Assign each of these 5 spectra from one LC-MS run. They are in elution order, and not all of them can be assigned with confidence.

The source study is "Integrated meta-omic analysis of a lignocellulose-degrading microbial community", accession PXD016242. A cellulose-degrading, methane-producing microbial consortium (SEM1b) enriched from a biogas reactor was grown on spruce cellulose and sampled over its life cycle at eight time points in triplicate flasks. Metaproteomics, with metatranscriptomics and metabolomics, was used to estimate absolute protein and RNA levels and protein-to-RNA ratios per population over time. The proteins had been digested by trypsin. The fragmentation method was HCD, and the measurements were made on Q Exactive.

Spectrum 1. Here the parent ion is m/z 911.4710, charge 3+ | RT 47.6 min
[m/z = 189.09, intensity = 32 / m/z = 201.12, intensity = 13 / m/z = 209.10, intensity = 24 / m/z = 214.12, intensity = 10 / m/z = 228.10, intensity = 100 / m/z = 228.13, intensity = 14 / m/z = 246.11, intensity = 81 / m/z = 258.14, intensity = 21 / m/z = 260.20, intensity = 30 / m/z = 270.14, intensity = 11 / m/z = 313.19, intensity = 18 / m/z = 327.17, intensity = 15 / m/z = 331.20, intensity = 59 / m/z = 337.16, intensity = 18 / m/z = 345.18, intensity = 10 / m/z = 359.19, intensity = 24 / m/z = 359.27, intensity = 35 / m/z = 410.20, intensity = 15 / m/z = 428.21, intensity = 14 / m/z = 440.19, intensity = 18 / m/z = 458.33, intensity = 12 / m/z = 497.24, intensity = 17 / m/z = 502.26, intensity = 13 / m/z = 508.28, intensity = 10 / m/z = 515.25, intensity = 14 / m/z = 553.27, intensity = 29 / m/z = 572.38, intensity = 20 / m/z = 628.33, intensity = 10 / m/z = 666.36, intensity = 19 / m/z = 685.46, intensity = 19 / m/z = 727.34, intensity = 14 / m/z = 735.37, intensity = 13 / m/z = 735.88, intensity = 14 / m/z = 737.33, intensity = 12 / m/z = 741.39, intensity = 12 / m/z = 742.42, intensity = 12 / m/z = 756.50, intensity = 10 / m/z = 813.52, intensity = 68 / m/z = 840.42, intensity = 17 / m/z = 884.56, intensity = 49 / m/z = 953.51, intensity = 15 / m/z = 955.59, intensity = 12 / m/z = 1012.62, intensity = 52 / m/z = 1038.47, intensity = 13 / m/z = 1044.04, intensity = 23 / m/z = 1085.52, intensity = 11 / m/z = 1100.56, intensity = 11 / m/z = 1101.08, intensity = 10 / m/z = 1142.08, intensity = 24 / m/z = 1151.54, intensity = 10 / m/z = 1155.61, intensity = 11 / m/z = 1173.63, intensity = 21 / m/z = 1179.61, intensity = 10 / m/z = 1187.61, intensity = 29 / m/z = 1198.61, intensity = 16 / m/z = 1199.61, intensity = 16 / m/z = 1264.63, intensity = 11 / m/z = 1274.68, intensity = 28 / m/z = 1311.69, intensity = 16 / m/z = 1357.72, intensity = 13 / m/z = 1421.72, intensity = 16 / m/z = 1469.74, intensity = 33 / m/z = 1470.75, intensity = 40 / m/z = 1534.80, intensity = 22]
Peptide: no confident match

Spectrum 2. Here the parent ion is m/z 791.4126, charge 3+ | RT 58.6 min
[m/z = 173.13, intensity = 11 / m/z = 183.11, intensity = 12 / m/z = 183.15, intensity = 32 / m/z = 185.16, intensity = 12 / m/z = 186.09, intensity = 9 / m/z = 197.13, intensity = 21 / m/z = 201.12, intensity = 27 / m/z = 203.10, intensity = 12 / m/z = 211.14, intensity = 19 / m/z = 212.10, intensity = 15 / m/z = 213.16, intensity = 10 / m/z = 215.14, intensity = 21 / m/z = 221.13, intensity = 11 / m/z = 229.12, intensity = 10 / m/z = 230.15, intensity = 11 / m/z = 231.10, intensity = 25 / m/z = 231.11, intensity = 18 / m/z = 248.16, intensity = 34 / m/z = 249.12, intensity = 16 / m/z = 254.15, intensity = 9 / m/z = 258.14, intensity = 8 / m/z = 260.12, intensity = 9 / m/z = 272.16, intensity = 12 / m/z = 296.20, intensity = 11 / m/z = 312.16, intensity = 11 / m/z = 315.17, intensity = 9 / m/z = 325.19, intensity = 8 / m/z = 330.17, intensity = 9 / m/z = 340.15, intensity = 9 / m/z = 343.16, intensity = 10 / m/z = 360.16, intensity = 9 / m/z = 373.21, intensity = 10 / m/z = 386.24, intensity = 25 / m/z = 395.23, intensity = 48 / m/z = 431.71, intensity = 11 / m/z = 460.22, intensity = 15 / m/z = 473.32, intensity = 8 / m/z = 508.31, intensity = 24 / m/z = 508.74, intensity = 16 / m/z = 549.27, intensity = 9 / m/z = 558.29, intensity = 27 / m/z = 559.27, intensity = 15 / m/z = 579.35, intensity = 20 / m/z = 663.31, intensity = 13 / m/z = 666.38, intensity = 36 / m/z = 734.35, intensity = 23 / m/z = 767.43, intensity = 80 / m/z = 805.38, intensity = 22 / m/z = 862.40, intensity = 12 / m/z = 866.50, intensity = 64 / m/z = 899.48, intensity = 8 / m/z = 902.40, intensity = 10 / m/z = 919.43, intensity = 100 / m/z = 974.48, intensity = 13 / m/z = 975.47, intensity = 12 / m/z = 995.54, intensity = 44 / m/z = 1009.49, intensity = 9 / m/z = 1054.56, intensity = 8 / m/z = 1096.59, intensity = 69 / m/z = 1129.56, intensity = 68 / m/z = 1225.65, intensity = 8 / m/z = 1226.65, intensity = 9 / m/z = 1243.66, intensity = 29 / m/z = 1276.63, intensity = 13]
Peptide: KADSFNAAGGPLFTEVTSALFTK
ID confidence: 99%
Alternative assignments: none
Mods: none; Monoisotopic mass: 2371.2060 Da; Precursor mass error: +4.2 ppm; Termini: one end was not made by the enzyme
Peak assignments:
y2: 248.16
y3: 395.23
y4: 508.31
y5: 579.35
y6: 666.38
y7: 767.43
y8: 866.50
y9: 995.54
y10: 1096.59
y11: 1243.66
b3: 315.17
b5: 549.27
b6: 663.31
b7: 734.35
b8: 805.38
b9: 862.40
b9^2: 431.71
b10: 919.43
b10^2: 460.22
b11^2: 508.74
b12: 1129.56
b13: 1276.63
y2-H2O: 230.15
y11-H2O: 1225.65
b2-NH3: 183.11
b10-NH3: 902.40
int(VT-CO): 173.13
int(PL-CO): 183.15
int(NA): 186.09
int(VT): 201.12
int(TE-CO): 203.10
int(PL): 211.14
int(GGP): 212.10
int(FT-CO): 221.13
int(EV): 229.12
int(TE): 231.10
int(FT-H2O): 231.11
int(FT): 249.12
int(SAL-H2O): 254.15
int(TSA): 260.12
int(SAL): 272.16
int(TEV-H2O): 312.16
int(GGPL): 325.19
int(TEV): 330.17
int(TSAL): 373.21
y11-H2O M+1: 1226.65

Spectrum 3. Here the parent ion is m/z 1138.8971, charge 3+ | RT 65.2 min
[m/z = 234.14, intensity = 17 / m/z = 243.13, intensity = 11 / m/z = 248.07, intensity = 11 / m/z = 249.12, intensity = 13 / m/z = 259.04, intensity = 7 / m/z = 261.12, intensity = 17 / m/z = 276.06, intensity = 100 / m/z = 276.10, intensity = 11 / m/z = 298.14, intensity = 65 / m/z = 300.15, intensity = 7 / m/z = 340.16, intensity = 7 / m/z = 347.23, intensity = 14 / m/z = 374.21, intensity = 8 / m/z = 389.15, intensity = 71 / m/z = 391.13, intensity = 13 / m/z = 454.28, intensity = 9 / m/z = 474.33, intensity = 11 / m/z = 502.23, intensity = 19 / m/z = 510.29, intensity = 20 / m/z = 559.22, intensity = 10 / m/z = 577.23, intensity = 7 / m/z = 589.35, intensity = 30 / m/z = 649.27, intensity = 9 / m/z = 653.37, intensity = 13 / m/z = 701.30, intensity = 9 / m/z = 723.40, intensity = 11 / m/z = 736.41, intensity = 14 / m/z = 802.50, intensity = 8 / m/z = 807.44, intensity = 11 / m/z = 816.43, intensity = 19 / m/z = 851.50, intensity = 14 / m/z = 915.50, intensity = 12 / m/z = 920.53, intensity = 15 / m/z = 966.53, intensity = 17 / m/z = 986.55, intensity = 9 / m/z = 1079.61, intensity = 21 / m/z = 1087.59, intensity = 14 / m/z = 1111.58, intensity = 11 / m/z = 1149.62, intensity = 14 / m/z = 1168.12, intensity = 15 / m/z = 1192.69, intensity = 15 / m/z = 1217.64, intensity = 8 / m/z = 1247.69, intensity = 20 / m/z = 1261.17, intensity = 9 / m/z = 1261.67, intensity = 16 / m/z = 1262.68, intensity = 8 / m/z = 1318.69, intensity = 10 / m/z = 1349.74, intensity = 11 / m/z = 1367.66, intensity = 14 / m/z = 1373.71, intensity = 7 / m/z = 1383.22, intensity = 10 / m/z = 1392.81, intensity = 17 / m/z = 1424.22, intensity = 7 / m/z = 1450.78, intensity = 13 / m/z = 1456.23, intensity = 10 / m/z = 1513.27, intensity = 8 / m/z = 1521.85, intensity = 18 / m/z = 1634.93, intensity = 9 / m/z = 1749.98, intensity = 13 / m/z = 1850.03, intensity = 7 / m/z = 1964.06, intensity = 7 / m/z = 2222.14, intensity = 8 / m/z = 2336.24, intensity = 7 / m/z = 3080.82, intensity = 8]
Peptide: DC[Carbamidomethyl]IIM[Oxidation]Q[Deamidated]DSVIEEDVDIESLIIDKNVYLSK picked at isotope +1
ID confidence: 55%
Alternative assignments: DC[Carbamidomethyl]IIM[Oxidation]QDSVIEEDVDIESLIIDKNVYLSK picked at isotope +2, probability 35%
Peak assignments (top candidate):
y2: 234.14
y3: 347.23
y4: 510.29
y6: 723.40
y7: 851.50
y8: 966.53
y9: 1079.61
y10: 1192.69
y12: 1392.81
y13: 1521.85
y14: 1634.93
y15: 1749.98
y17: 1964.06
y19: 2222.14
y19^2: 1111.58
y20^2: 1168.12
y21^2: 1217.64
y22^2: 1261.17
y23^2: 1318.69
y24^2: 1383.22
y26^2: 1513.27
b2: 276.06
b3: 389.15
b4: 502.23
b5: 649.27
a2: 248.07
int(IE): 243.13
int(IM[Oxidation]): 261.12
int(IIM[Oxidation]): 374.21
y22^2 M+1: 1261.67

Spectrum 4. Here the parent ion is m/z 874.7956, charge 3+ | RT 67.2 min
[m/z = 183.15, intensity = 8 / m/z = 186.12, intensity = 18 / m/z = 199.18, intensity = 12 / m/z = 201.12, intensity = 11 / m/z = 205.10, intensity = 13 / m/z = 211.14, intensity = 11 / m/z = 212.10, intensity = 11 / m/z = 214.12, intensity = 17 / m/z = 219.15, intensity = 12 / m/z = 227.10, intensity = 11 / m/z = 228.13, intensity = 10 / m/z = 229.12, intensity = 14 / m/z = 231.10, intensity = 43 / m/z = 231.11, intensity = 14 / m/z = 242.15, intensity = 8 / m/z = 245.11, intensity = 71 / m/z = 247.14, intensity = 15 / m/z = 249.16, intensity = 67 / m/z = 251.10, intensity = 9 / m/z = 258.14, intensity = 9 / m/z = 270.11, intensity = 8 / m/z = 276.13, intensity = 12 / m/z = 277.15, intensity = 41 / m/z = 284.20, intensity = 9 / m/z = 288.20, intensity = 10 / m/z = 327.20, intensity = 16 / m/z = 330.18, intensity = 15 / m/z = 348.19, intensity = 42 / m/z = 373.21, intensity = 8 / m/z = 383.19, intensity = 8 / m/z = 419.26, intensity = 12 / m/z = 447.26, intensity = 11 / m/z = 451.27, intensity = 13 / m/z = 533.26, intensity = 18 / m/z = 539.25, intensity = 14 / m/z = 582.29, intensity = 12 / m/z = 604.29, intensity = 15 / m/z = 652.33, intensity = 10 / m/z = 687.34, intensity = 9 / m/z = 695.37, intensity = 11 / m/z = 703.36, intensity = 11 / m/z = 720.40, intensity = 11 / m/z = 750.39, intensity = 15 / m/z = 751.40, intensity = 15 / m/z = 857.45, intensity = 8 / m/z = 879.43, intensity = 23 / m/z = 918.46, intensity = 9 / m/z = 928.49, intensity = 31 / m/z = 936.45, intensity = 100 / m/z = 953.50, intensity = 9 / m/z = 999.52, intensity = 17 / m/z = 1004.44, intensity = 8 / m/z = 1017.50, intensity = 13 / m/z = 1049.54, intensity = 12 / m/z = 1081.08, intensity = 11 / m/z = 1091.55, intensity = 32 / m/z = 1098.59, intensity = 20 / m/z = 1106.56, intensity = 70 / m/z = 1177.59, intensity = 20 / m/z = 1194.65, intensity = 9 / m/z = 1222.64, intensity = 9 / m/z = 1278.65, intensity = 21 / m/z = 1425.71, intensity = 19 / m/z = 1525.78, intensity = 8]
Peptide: YIAVLN[Ammonia-loss]GVDAVVFTAGIGENNAYIR
ID confidence: 70%
Alternative assignments: none
Peak assignments:
y2: 288.20
y3: 451.27
y6: 750.39
y7: 879.43
y8: 936.45
y9: 1049.54
y10: 1106.56
y11: 1177.59
y12: 1278.65
y13: 1425.71
b2: 277.15
b3: 348.19
b4: 447.26
b9: 928.49
b10: 999.52
b11: 1098.59
b3-H2O: 330.18
a2: 249.16
a4: 419.26
int(VF-CO): 219.15
int(GIG): 228.13
int(AGI): 242.15
int(VF): 247.14
int(IAV): 284.20

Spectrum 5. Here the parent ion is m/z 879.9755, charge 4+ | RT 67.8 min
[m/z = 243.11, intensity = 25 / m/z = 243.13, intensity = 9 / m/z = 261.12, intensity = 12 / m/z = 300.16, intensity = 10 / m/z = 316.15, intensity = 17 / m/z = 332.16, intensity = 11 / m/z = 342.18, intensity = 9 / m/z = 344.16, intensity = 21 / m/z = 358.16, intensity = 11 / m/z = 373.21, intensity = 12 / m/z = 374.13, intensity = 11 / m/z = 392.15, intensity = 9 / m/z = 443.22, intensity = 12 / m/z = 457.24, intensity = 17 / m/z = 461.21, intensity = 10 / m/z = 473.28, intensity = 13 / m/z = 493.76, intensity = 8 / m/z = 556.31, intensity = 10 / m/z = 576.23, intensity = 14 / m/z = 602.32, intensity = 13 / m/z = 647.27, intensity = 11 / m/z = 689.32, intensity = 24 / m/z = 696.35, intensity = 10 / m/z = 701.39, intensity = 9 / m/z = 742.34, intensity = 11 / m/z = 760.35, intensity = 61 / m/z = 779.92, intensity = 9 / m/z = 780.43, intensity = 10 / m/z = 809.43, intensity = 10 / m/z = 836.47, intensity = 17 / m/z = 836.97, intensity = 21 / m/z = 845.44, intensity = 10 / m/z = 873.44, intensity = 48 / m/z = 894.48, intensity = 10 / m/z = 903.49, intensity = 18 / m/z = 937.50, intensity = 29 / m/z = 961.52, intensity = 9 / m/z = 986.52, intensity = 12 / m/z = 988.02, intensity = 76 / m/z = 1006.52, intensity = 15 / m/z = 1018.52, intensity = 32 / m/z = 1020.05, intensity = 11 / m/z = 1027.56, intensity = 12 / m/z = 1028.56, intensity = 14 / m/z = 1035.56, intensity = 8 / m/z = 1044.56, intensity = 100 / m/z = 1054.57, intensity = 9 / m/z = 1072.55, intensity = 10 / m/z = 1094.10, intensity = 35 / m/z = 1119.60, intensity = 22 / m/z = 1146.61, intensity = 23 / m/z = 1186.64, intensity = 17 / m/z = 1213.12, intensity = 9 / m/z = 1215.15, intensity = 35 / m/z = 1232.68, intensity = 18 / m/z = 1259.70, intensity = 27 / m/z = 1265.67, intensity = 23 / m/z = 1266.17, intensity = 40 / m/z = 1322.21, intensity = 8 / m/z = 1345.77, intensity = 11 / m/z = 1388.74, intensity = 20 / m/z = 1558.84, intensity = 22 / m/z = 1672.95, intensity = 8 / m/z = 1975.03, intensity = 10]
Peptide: AM[Oxidation]LEDIAILTGGQVITSDLGLELKDTTVEQLGR picked at isotope +1
ID confidence: 99%
Alternative assignments: none
Mods: oxidation on M2; Monoisotopic mass: 3514.8440 Da
Peak assignments:
y4: 473.28
y5: 602.32
y6: 701.39
y8: 903.49
y9: 1018.52
y10: 1146.61
y11: 1259.70
y12: 1388.74
y14: 1558.84
y14^2: 779.92
y15^2: 836.47
y17^2: 937.50
y18: 1975.03
y18^2: 988.02
y19^2: 1044.56
y20^2: 1094.10
y22^2: 1186.64
y23^2: 1215.15
y24^2: 1265.67
y25^2: 1322.21
b3: 332.16
b4: 461.21
b5: 576.23
b6: 689.32
b7: 760.35
b8: 873.44
b9: 986.52
y19-H2O^2: 1035.56
b7-CH4SO: 696.35
b7-H2O: 742.34
b8-CH4SO: 809.43
a8: 845.44
int(GGQ): 243.11
int(LE): 243.13
int(DIA): 300.16
int(SDL): 316.15
int(GGQV): 342.18
int(TGGQ): 344.16
int(LED): 358.16
y14^2 M+1: 780.43
y15^2 M+1: 836.97
y24^2 M+1: 1266.17